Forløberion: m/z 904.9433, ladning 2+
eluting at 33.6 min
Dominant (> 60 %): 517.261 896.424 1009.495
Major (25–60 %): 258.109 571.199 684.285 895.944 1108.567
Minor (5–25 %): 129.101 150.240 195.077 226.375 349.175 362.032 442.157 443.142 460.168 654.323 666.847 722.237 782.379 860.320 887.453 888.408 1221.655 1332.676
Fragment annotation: 349.175 = y3+ +SDK, 517.261 = y5+ +PA, 654.323 = y6+ +H, 782.379 = y7+ +Q, 896.424 = y8+ +N, 1009.495 = y9+ +L, 1108.567 = y10+ +V, 1221.655 = y11+ +L, 258.109 = b2+ +QE, 460.168 = b4+ +SD, 129.101 = y1-H2O+, 1332.676 = y12-NH3+, 666.847 = y12-NH3++, 442.157 = b4-H2O+, 443.142 = b4-NH3+, 571.199 = b5-NH3+, 684.285 = b6-NH3+, 895.944 = precursor-H2O++
Ranked matches:
* QESDQLVLNQHPASDK (0.99)
Mods: none; Molecular formula: C75H121N23O29; Error: +1.1 ppm; Matched intensity: 87%; Cleavages seen: 10 of 15; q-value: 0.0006; Residues the ladder does not order: Q1-E2, S3-D4, P12-A13, S14-K16

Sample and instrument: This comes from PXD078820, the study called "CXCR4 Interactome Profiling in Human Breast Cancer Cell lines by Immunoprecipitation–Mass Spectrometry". Sample origin: Homo sapiens. Sample details: material: breast cancer cells; treatment: IgG control immunoprecipitation. The protease used was trypsin. How were the spectra acquired? On Q Exactive HF, using HCD.